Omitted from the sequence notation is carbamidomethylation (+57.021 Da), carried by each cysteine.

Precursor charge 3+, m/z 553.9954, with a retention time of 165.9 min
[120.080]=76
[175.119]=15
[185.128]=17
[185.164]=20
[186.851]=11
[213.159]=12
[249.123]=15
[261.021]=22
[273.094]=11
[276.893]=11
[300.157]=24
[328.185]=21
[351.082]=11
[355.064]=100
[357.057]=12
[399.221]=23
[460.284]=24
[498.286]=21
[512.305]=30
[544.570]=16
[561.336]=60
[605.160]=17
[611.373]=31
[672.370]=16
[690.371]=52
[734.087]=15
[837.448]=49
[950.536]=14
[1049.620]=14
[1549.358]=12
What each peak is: 120.080 [immonium F]; 175.119 [y1]; 185.128 [int(LA)]; 185.164 [a2]; 213.159 [b2]; 300.157 [int(DLA)]; 328.185 [b3]; 399.221 [int(DLAV)]; 460.284 [y4]; 512.305 [b5]; 561.336 [y5]; 611.373 [b6]; 672.370 [y6-H2O]; 690.371 [y6]; 837.448 [y7]; 950.536 [y8]
Sequences that fit: {"VLDLAVVLFETATLR": 0.99}
Precursor mass error: +2.2 ppm
Matched intensity: 63%
Bond coverage: 10 of 14
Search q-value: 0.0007
Protein match: Endoplasmin (HSP90B1, P14625)
Protein's organism: Homo sapiens
Observed mass: 1658.964 Da
Peptide ends: one end was not made by the enzyme

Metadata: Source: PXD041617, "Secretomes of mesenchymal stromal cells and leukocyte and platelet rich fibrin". Origin (species): Homo sapiens. Sample details: material: L-PRF conditioned medium; extract: conditioned medium, 3 kDa ultrafiltration. Digestion: trypsin. Mass spectrometer LTQ Orbitrap Elite, fragmentation HCD.